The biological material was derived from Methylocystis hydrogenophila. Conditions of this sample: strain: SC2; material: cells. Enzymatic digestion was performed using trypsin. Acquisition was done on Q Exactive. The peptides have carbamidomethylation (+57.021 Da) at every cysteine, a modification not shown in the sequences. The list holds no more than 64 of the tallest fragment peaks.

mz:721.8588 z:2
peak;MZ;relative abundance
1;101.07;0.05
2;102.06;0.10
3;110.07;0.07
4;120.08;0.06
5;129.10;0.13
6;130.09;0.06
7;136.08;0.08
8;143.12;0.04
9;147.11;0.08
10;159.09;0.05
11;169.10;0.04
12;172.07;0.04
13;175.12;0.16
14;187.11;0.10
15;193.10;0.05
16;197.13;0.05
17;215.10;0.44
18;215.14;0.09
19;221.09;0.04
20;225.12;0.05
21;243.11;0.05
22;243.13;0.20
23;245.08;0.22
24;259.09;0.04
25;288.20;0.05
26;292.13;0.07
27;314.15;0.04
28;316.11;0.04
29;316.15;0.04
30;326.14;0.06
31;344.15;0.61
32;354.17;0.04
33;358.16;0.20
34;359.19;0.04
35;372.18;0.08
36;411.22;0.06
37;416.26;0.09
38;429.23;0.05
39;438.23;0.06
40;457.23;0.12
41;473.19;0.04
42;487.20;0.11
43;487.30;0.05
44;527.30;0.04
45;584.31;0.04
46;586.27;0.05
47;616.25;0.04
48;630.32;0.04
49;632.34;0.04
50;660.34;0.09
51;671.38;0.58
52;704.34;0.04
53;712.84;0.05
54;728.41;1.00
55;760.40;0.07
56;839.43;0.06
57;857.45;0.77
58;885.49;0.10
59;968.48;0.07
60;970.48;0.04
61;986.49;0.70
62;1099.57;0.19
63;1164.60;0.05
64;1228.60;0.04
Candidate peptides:
  VDELEEGPSAQLR: 0.99
Modified residues: none
Calculated monoisotopic mass: 1441.7049 Da
Precursor mass error: -1.3 ppm
Share of listed intensity explained: 77%
Protein: Small ribosomal subunit protein bS6 (rpsF, A0A3G8M8W6)
Protein positions: 93-105
Precursor neutral mass: 1441.703 Da
Order not shown by the fragments: V1-D2, P8-S9
Fragment annotation: 101.07 imm. Q, 102.06 imm. E, 175.12 y(1), 187.11 a(2), 215.10 b(2), 225.12 internal-EL-H2O, 243.13 internal-EL, 245.08 internal-DE, 259.09 internal-EE, 288.20 y(2), 316.11 internal-EEG, 316.15 a(3), 326.14 b(3)-H2O, 344.15 b(3), 354.17 internal-ELE-H2O, 358.16 internal-DEL, 372.18 internal-ELE, 416.26 y(3), 429.23 a(4), 457.23 b(4), 487.20 internal-DELE, 487.30 y(4), 586.27 b(5), 671.38 y(6), 728.41 y(7), 839.43 y(8)-H2O, 857.45 y(8), 968.48 y(9)-H2O, 986.49 y(9), 1099.57 y(10)